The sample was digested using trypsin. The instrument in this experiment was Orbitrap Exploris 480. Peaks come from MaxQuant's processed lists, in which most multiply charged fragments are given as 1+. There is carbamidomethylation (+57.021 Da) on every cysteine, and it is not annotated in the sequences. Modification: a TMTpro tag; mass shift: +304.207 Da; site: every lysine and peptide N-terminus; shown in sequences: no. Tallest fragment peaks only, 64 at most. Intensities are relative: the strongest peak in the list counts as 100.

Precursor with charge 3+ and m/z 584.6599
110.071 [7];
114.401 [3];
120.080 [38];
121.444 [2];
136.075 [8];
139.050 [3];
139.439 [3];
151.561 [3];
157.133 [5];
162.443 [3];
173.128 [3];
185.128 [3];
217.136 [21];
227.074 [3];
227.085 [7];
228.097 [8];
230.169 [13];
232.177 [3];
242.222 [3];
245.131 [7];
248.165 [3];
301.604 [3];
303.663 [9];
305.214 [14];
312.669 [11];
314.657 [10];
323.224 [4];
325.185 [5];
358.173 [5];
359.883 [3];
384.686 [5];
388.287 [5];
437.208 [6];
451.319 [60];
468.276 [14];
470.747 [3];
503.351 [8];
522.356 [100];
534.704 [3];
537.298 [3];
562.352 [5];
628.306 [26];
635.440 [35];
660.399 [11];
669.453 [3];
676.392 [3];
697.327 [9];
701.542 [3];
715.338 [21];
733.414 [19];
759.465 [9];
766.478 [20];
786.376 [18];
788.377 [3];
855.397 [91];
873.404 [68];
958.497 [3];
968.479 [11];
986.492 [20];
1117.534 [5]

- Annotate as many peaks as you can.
  451.319 y1
522.356 y2
635.440 y3
766.478 y4
468.276 b1
628.306 b2
715.338 b3
786.376 b4
873.404 b5
986.492 b6
1117.534 b7
697.327 b3-H2O
855.397 b5-H2O
968.479 b6-H2O
958.497 a6
157.133 int(LA-CO)
185.128 int(LA)
217.136 int(IM-CO)
245.131 int(IM)
136.075 imm(Y)
305.214 cleaved tag

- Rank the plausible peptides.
  YCSASIMLAK, probability 99%

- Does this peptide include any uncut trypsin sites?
  None.